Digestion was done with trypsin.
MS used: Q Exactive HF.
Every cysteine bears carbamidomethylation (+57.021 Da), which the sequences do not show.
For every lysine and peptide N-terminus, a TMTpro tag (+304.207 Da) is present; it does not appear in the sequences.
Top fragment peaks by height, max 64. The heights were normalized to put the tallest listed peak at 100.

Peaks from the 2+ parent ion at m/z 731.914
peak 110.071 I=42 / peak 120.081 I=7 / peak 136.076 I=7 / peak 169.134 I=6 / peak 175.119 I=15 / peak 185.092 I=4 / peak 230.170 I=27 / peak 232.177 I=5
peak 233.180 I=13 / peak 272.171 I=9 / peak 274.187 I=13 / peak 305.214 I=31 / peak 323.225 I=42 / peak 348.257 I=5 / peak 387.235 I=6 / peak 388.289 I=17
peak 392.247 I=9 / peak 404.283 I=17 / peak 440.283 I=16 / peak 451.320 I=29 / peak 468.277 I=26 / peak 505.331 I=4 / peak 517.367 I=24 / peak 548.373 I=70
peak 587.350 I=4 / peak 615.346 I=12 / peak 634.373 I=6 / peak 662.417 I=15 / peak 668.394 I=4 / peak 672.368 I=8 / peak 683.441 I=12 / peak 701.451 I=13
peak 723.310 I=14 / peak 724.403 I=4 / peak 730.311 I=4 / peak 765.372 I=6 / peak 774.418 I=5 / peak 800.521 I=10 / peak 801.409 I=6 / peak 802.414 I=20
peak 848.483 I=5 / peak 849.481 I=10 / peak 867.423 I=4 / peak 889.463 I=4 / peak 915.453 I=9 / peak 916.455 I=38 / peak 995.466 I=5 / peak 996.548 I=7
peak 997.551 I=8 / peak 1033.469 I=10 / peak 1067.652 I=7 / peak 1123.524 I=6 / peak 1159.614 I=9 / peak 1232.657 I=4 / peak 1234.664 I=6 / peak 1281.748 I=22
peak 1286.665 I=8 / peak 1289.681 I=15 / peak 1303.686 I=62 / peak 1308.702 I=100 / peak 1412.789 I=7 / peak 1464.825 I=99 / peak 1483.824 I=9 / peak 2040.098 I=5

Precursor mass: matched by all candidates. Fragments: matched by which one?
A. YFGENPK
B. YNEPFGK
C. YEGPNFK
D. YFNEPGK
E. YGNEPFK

Best fit: A

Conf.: firm
Peak annotations: 451.320 (y1) | 548.373 (y2) | 662.417 (y3) | 848.483 (y5) | 468.277 (b1) | 615.346 (b2) | 672.368 (b3) | 801.409 (b4) | 915.453 (b5) | 440.283 (a1) | 587.350 (a2) | 120.081 (F immonium) | 136.076 (Y immonium) | 305.214 (cleaved tag)